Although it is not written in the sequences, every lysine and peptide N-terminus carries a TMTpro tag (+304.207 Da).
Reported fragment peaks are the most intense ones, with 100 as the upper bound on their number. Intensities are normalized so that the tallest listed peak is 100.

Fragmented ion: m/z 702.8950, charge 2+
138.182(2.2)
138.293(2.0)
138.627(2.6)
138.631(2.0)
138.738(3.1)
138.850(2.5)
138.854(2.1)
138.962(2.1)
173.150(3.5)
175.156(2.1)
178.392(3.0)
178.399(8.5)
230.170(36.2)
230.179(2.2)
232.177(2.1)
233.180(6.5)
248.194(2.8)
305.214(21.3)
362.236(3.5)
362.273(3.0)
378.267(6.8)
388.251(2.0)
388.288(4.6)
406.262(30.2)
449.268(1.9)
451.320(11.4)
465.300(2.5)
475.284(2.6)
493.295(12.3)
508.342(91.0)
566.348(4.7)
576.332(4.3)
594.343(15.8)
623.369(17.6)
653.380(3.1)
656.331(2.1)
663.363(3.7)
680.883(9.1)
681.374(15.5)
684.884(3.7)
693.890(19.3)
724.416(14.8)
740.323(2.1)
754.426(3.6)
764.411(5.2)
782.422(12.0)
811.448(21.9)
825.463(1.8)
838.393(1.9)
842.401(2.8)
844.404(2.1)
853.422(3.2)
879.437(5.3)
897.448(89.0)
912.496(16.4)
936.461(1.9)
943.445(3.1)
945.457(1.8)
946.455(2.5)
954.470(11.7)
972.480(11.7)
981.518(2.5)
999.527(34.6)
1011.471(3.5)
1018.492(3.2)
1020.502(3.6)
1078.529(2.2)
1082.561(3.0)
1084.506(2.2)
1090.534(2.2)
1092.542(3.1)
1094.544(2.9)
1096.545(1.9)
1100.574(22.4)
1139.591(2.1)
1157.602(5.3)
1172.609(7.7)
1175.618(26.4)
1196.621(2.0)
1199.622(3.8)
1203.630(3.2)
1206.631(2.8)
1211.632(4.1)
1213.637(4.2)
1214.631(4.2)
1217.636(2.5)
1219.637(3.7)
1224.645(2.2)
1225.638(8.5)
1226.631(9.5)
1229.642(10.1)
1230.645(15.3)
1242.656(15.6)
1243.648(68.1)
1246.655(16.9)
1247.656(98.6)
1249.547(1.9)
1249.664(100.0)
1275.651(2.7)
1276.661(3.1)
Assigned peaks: 451.32: y1+ +K, 508.34: y2+ +G, 623.37: y3+ +D, 724.42: y4+ +T, 811.45: y5+ +S, 912.50: y6+ +T, 999.53: y7+ +S, 406.26: b1+ +T, 493.30: b2+ +S, 594.34: b3+ +T, 681.37: b4+ +S, 782.42: b5+ +T, 897.45: b6+ +D, 954.47: b7+ +G, 981.52: y7-H2O+, 475.28: b2-H2O+, 576.33: b3-H2O+, 663.36: b4-H2O+, 764.41: b5-H2O+, 879.44: b6-H2O+, 936.46: b7-H2O+, 378.27: a1+, 465.30: a2+, 566.35: a3+, 653.38: a4+, 754.43: a5+, 693.89: p-H2O++, 305.21: cleaved tag
Likeliest peptide: TSTSTDGK (secure, 99%)
Modified residues: only the fixed ones | Theoretical neutral mass: 1403.7753 Da | Intensity explained: 44% | Bond coverage: 7 of 7 | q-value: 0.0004 | Source protein: Histone H2B.1 (HTB1, P02293) | Protein's organism: Saccharomyces cerevisiae | Measured neutral mass: 1403.775 Da

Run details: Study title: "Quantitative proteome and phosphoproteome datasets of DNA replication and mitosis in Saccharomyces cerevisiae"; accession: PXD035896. This one is from Saccharomyces cerevisiae. The study profiles proteome and phosphoproteome changes during S-phase progression and mitotic arrest in budding yeast. Triplicate cultures were synchronized in G1 with alpha factor and released into fresh medium (harvested at 30 and 40 min, early and late S-phase) or into nocodazole (harvested at 90 min, mitotic arrest). Samples were multiplexed with TMT isobaric tags. Experimental condition: strain: W303; material: cells; genotype: wild type; medium: YEPD (yeast extract, peptone, glucose); method: TMT isobaric labelling. Proteins were subjected to digestion with trypsin. Fragmentation | HCD.